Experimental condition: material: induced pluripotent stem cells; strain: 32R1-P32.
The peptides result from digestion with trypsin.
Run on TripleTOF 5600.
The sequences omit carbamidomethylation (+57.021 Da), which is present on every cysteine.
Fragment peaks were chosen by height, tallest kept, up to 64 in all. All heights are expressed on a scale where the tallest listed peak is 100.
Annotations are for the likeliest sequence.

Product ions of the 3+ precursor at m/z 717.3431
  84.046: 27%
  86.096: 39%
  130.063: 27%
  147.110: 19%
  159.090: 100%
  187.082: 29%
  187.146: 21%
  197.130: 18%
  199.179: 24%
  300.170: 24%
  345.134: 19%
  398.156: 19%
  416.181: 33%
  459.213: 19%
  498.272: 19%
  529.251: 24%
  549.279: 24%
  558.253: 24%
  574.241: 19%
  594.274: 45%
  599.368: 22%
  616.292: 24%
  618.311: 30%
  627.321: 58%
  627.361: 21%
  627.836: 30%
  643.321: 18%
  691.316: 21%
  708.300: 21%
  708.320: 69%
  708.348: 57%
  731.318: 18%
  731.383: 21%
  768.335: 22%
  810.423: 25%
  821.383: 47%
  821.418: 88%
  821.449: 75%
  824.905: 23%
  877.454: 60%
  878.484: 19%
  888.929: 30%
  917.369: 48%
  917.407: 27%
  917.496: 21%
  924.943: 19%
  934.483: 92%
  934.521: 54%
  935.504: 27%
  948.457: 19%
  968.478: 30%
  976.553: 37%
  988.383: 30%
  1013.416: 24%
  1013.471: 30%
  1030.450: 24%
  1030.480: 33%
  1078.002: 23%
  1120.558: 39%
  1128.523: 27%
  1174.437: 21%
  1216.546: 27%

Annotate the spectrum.
- 147.110: y1 +K
- 708.348: y6
- 821.418: y7 +L
- 934.521: y8 +L
- 968.478: y17^2
- 616.292: b6
- 731.318: b7 +D
- 917.369: b9 +AD
- 1030.480: b10 +L
- 1216.546: b11 +W
- 691.316: y6-17
- 197.130: b2-18
- 187.146: a2
- 86.096: L/I immonium
- 159.090: W immonium

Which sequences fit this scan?
ITENASDADLWLLNSCTVK (confident)

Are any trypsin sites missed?
None were missed.

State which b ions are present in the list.
b6, b7, b9, b10 and b11.

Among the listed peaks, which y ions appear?
y1, y6, y7, y8 and y17.

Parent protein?
Threonylcarbamoyladenosine tRNA methylthiotransferase (CDKAL1, Q5VV42), residues 94 to 112.